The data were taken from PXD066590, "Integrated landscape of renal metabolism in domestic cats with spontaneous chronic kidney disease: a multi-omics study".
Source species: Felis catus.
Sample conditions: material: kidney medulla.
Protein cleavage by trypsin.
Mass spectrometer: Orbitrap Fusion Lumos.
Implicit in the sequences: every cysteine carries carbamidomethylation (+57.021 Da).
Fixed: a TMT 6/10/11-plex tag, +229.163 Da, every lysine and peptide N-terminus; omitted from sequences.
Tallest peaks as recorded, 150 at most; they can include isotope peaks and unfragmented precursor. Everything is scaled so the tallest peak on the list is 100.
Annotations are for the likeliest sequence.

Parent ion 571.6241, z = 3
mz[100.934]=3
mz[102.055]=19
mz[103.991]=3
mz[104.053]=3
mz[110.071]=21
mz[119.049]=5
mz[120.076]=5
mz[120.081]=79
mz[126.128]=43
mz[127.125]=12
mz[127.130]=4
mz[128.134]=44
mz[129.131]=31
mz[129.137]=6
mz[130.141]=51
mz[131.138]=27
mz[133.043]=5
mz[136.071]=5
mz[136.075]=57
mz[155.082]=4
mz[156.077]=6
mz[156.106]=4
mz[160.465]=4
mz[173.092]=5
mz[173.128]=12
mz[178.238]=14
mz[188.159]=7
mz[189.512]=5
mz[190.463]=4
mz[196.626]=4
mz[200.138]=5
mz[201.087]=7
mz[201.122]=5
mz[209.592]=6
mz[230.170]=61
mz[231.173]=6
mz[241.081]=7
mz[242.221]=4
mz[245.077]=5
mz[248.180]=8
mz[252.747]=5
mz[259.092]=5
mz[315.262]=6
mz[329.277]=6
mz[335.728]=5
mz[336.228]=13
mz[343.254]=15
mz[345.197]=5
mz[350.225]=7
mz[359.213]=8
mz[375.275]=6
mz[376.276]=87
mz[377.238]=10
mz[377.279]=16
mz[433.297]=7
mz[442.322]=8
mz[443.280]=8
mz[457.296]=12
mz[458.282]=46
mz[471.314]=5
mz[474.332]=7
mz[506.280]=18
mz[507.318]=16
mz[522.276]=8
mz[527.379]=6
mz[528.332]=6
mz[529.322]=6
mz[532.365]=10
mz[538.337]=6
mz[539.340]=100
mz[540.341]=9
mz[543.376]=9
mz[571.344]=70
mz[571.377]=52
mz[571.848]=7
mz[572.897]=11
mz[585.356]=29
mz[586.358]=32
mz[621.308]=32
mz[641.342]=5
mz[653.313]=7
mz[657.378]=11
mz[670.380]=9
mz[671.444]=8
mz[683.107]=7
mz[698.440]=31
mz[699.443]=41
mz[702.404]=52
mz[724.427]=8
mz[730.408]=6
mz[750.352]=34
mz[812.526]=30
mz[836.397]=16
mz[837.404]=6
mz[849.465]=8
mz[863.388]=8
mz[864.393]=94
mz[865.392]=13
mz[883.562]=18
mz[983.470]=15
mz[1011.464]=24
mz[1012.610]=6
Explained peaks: 376.276 -> y1 +K, 539.340 -> y2 +Y, 702.404 -> y3 +Y, 849.465 -> y4 +F, 377.238 -> b1 +F, 506.280 -> b2 +E, 621.308 -> b3 +D, 750.352 -> b4 +E, 864.393 -> b5 +N, 1011.464 -> b6 +F, 836.397 -> a5, 983.470 -> a6, 245.077 -> int ED, 102.055 -> immonium E, 120.081 -> immonium F, 136.075 -> immonium Y, 230.170 -> tag ion, 126.128 -> tag reporter, 127.125 -> tag reporter, 127.130 -> tag reporter, 128.134 -> tag reporter, 129.131 -> tag reporter, 129.137 -> tag reporter, 130.141 -> tag reporter, 131.138 -> tag reporter, 231.173 -> tag ion M+1, 377.279 -> y1 M+1, 540.341 -> y2 M+1, 837.404 -> a5 M+1, 865.392 -> b5 M+1
Candidate peptides: {"FEDENFYYK": "high"}
Monoisotopic mass: 1711.8499 Da
Precursor error: +0.3 ppm
Matched intensity: 55%
Source protein: Peptidyl-prolyl cis-trans isomerase D (PPID, G3XEW7)
Position in protein: 103-111
Taxon: Felis catus
Measured neutral mass: 1711.850 Da